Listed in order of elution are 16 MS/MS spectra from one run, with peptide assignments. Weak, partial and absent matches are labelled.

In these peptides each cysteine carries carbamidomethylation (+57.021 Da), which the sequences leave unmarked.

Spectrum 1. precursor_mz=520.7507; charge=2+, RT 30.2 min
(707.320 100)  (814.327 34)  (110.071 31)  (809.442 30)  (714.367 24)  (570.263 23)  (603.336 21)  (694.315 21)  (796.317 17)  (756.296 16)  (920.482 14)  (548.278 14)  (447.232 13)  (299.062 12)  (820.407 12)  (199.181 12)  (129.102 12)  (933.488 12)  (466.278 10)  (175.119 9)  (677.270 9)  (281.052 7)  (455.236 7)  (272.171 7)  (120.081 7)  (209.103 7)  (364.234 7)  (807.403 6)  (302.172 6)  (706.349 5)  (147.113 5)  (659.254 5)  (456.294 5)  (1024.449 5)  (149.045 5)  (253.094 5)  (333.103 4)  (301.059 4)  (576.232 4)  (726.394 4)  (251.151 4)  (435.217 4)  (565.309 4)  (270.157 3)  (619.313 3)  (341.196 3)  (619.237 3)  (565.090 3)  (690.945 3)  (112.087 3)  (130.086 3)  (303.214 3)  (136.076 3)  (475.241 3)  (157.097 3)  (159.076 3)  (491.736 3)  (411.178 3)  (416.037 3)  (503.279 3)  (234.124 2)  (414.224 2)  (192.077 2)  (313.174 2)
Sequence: no peptide assigned

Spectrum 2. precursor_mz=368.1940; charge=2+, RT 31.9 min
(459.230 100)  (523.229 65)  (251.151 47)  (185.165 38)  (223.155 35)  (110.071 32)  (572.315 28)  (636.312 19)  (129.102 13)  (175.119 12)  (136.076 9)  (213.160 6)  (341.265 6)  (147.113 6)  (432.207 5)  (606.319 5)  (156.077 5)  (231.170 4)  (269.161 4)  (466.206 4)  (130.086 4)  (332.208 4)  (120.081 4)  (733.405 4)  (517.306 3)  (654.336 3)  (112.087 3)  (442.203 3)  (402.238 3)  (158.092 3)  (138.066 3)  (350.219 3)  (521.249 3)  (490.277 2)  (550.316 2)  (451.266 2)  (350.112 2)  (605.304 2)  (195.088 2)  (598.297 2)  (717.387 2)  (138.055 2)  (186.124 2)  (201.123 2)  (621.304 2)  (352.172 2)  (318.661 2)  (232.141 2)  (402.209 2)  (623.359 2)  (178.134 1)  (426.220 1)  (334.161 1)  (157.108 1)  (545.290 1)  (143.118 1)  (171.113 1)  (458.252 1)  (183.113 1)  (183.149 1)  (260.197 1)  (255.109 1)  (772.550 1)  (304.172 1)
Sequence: VLGGSM[Oxidation]R (possible, 55%); alternatively something unlisted (possible, 45%)
Peak annotations: y1+ (175.119); y4+ (466.206); y5+ (523.229); y6+ (636.312); y6++ (318.661); b2+ (213.160); y1-H2O+ (157.108); y1-NH3+ (158.092); y4-CH4SO+ (402.209); y5-CH4SO+ (459.230); y6-CH4SO+ (572.315); a2+ (185.165); imm(R-NH3) (112.087)

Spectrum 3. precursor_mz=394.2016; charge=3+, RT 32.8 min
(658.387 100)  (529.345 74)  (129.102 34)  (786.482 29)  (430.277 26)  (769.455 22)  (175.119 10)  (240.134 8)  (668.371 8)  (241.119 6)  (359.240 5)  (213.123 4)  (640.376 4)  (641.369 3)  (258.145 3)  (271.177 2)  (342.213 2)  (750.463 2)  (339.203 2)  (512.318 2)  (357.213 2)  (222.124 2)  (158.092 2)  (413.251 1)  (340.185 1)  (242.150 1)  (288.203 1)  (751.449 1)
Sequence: no peptide assigned

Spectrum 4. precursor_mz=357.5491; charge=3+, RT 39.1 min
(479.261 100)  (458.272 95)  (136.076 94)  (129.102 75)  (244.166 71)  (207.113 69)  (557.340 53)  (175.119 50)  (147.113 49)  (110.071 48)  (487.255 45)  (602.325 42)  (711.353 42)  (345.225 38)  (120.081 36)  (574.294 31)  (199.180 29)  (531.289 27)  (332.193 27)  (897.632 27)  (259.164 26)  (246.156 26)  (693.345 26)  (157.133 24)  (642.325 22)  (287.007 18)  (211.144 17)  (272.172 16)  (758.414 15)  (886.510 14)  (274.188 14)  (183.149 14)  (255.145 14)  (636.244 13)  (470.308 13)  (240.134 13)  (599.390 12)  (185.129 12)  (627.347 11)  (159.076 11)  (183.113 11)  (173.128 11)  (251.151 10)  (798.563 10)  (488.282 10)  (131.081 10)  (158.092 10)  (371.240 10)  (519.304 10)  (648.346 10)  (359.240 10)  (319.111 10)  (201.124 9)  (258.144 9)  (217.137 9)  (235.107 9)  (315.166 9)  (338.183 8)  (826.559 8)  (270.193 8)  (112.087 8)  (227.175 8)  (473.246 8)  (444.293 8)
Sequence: AIKAENVVAR (probable, 90%)
Error: +1.0 ppm; Backbone bonds with an ion: 6 of 9
Peak annotations: y1+ (175.119); y2+ (246.156); y3+ (345.225); y4+ (444.293); y7+ (758.414); y8+ (886.510); b2+ (185.129); b6+ (627.347); y1-NH3+ (158.092); a2+ (157.133); imm(R-NH3) (112.087)

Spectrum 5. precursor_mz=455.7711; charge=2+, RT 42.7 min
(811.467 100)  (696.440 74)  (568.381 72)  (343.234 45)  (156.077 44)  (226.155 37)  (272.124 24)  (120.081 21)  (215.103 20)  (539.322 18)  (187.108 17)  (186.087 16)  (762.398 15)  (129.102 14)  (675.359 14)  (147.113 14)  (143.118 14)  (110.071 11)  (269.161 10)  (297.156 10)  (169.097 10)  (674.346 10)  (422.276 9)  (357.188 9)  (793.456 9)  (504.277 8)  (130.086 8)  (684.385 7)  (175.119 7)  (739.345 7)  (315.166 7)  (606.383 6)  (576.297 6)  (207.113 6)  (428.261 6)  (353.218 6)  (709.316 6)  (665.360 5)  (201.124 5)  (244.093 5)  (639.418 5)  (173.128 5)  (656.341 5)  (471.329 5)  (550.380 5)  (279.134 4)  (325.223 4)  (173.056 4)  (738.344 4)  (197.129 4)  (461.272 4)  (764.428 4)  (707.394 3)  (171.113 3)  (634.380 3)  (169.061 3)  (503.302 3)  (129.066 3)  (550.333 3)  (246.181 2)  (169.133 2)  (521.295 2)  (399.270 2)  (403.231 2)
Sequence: no peptide assigned

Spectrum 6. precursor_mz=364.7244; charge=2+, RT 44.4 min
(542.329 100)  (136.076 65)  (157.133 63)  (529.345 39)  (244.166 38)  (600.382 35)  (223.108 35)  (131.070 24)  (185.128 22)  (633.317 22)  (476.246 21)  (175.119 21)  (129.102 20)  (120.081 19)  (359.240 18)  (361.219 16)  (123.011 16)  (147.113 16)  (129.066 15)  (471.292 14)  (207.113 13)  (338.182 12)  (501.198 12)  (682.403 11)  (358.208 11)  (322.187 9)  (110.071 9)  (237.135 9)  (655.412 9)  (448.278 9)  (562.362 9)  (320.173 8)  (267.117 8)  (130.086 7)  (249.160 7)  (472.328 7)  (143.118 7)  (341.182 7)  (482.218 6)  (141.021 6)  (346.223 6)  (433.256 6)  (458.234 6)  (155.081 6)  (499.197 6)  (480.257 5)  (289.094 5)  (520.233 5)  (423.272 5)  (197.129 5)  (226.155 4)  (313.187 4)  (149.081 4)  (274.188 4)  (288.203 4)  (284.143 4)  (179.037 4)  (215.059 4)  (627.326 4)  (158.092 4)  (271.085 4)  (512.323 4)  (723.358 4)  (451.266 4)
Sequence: GAAGIAIR (probable, 95%)
Error: +0.2 ppm; Backbone bonds with an ion: 6 of 7
Peak annotations: y1+ (175.119); y2+ (288.203); y3+ (359.240); y4+ (472.328); y5+ (529.345); y6+ (600.382); b2+ (129.066); y1-NH3+ (158.092); y5-NH3+ (512.323)

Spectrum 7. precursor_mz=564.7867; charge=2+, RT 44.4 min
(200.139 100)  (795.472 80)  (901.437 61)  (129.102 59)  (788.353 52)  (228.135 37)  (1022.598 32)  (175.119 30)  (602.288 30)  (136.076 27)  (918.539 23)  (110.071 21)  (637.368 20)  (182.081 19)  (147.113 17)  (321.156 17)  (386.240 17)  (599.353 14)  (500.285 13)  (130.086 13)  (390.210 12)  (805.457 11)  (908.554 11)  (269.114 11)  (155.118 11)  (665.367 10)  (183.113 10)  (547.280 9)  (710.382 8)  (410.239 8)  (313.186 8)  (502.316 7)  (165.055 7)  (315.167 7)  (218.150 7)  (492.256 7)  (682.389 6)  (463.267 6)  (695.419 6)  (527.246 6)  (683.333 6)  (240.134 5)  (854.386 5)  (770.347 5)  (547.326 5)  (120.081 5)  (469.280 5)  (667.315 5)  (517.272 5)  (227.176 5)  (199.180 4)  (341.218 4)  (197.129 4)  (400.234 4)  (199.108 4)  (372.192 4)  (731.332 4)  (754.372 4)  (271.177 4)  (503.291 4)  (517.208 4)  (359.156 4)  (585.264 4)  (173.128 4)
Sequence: NIIGEPDSQR (probable, 95%)
Error: +1.5 ppm; Backbone bonds with an ion: 6 of 9
Peak annotations: y1+ (175.119); y3+ (390.210); y5+ (602.288); y6+ (731.332); y7+ (788.353); y8+ (901.437); b2+ (228.135); b3+ (341.218); y5-NH3+ (585.264); y7-H2O+ (770.347); a2+ (200.139)

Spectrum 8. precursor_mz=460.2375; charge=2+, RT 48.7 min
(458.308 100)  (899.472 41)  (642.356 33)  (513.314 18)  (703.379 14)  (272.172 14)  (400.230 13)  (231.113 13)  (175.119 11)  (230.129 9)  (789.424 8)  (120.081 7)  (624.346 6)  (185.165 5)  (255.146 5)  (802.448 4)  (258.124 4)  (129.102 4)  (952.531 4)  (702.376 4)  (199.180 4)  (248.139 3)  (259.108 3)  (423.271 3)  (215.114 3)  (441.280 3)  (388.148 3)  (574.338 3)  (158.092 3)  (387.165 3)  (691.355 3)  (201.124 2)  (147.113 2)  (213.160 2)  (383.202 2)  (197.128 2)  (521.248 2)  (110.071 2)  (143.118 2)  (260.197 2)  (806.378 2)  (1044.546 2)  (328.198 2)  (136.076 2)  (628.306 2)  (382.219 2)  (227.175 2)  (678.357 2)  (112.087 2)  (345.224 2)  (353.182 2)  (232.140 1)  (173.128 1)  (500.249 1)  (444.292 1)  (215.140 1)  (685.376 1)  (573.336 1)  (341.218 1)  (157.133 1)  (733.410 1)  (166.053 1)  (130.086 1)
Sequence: LDGLSVCR (likely, 70%); alternatively something unlisted (unlikely, 30%)
Peak annotations: y1+ (175.119); y4+ (521.248); y6+ (691.355); y7+ (806.378); y1-NH3+ (158.092); a2+ (201.124); imm(R-NH3) (112.087)

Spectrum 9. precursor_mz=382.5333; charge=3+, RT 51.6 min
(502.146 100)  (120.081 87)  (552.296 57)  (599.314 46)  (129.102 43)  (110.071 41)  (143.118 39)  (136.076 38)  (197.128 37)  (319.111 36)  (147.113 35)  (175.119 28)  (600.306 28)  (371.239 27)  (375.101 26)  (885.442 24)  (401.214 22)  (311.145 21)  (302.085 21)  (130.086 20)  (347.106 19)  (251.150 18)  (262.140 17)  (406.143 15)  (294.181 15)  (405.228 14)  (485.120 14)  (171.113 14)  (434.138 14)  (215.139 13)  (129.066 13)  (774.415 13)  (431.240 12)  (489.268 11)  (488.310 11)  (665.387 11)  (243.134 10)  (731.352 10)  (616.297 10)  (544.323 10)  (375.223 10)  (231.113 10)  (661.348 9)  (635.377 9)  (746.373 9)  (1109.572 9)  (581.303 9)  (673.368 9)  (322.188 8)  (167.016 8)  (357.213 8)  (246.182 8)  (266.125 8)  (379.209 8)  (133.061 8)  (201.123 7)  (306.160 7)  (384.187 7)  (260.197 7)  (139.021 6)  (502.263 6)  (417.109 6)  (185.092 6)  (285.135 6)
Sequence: EIETELHFK (confident, 99%)
Error: +1.4 ppm; Backbone bonds with an ion: 7 of 8
Peak annotations: y1+ (147.113); y2+ (294.181); y3+ (431.240); y4+ (544.323); y5+ (673.368); y6+ (774.415); b2+ (243.134); y1-H2O+ (129.102); y1-NH3+ (130.086); y7-H2O+ (885.442); a2+ (215.139); imm(H) (110.071); imm(F) (120.081)

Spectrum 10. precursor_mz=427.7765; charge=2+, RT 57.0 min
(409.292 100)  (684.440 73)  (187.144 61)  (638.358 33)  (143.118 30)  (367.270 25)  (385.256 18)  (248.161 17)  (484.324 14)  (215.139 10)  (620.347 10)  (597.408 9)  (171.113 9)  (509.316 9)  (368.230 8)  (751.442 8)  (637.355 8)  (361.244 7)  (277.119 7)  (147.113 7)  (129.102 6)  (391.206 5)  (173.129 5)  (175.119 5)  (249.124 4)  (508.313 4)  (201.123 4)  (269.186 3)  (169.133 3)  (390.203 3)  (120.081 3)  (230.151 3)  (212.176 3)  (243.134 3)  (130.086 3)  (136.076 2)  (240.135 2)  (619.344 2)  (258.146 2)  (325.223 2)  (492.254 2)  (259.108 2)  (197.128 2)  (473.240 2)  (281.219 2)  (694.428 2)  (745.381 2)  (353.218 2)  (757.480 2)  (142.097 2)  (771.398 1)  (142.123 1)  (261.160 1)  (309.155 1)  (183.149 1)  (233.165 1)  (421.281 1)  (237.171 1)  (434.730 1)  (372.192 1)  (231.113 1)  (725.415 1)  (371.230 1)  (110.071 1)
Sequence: AVSLVPIR (likely, 80%); alternatively something unlisted (unlikely, 20%)
Peak annotations: y1+ (175.119); y3+ (385.256); y4+ (484.324); y5+ (597.408); y6+ (684.440); b2+ (171.113); b3+ (258.146); b4+ (371.230); y3-NH3+ (368.230); b3-H2O+ (240.135); b4-H2O+ (353.218); a2+ (143.118); a3+ (230.151)

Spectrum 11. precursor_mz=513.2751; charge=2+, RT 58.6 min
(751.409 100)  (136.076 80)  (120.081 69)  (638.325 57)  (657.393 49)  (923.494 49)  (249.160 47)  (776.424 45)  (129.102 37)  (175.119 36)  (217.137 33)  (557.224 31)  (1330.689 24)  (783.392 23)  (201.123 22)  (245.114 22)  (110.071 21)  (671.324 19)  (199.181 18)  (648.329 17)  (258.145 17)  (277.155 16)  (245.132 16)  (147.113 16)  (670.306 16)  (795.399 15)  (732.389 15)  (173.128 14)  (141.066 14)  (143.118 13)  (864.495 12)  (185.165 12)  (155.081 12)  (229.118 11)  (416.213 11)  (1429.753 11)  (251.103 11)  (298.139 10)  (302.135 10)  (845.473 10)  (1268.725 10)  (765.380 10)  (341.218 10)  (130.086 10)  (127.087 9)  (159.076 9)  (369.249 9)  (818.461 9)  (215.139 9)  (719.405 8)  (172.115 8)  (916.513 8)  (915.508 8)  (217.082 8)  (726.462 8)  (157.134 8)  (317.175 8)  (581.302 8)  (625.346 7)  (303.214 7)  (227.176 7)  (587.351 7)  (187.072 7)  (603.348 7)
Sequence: no peptide assigned

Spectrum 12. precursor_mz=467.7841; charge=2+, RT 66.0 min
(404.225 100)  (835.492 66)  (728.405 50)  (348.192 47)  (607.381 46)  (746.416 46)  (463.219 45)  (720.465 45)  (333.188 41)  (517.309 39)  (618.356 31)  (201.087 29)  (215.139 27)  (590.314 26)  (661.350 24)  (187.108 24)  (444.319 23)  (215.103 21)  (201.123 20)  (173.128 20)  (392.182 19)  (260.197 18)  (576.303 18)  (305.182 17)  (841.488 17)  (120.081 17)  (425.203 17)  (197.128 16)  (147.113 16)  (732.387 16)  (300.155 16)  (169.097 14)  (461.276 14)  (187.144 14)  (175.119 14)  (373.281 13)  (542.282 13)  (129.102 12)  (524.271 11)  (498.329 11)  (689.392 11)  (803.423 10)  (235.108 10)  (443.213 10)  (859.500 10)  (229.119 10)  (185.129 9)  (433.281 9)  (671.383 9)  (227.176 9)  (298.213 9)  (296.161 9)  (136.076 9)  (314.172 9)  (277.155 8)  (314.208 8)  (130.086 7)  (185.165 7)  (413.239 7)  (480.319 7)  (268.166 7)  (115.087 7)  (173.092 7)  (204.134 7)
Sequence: VDIYALIK (confident, 98%)
Error: +0.1 ppm; Backbone bonds with an ion: 7 of 7
Peak annotations: y1+ (147.113); y2+ (260.197); y3+ (373.281); y4+ (444.319); y5+ (607.381); y6+ (720.465); y7+ (835.492); b2+ (215.103); y1-H2O+ (129.102); y1-NH3+ (130.086); a2+ (187.108); int ALI (298.213); int IYA (348.192); int DIY (392.182); int IYAL (461.276); int DIYA (463.219); imm(Y) (136.076)

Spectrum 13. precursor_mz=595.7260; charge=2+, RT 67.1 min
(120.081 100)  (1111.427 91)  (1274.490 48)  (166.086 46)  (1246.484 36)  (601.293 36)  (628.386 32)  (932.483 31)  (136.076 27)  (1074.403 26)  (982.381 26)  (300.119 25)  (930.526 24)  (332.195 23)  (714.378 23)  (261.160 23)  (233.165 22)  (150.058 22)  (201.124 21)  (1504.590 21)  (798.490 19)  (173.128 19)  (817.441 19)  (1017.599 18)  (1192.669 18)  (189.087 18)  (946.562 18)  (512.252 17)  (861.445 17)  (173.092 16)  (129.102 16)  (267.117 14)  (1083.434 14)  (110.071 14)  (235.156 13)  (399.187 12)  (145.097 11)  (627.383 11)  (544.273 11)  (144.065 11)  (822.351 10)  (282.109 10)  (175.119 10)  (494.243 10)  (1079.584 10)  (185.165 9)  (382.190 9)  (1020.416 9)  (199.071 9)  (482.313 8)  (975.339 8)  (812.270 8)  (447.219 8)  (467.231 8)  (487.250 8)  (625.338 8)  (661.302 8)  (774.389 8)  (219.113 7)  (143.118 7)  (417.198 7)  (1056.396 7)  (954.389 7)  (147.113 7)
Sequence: unidentified

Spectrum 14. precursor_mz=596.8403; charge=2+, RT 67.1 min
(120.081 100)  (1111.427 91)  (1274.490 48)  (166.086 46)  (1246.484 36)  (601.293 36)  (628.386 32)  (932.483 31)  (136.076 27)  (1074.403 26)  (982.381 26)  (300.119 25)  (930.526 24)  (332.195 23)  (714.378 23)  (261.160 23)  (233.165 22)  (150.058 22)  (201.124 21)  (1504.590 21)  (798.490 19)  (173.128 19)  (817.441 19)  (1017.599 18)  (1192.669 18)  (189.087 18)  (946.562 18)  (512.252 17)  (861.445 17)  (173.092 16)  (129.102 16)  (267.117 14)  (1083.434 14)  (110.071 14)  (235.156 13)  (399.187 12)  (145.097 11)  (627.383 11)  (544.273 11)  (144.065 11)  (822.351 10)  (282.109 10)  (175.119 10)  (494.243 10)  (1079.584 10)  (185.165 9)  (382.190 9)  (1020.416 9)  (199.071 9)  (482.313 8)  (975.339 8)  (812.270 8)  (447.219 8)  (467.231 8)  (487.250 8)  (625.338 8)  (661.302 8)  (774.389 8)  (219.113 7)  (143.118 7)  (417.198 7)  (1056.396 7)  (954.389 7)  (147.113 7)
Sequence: unknown

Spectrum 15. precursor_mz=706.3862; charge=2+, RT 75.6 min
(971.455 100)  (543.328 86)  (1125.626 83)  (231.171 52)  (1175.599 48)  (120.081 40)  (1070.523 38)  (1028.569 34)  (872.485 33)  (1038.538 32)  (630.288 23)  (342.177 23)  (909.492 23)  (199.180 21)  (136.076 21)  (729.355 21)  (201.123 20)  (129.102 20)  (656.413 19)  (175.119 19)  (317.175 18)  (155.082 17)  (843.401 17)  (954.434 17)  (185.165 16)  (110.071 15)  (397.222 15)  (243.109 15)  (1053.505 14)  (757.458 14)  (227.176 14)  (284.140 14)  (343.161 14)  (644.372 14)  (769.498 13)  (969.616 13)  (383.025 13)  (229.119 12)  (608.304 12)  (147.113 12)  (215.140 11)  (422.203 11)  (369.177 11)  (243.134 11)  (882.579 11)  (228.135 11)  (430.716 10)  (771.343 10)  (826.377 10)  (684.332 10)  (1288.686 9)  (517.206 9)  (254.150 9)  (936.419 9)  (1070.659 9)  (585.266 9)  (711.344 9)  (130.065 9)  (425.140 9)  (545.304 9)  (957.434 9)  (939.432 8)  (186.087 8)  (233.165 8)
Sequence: [Acetyl]-MIPGVDIVEIQR (probable, 90%)
Error: +2.7 ppm; Backbone bonds with an ion: 7 of 11
Peak annotations: y1+ (175.119); y4+ (545.304); y5+ (644.372); y6+ (757.458); y7+ (872.485); y9+ (1028.569); y10+ (1125.626)

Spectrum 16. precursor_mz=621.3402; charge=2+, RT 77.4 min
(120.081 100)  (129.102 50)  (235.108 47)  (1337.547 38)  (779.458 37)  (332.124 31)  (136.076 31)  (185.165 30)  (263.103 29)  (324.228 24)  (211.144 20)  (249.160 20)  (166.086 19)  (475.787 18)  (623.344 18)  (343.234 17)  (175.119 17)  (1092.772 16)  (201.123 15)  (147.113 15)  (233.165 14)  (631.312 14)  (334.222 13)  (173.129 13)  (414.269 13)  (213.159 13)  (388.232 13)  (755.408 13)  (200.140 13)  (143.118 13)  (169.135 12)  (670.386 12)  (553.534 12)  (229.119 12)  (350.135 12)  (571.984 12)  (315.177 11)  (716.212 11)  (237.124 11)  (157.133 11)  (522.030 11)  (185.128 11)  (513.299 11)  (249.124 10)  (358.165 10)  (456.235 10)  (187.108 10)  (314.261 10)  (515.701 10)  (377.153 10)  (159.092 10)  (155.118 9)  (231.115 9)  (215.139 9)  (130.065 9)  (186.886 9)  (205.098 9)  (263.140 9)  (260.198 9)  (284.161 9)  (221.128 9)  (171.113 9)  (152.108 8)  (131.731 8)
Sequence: no reliable match

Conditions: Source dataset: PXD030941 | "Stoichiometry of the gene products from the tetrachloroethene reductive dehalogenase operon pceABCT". The digesting enzyme was trypsin. Recorded on Orbitrap Exploris 480.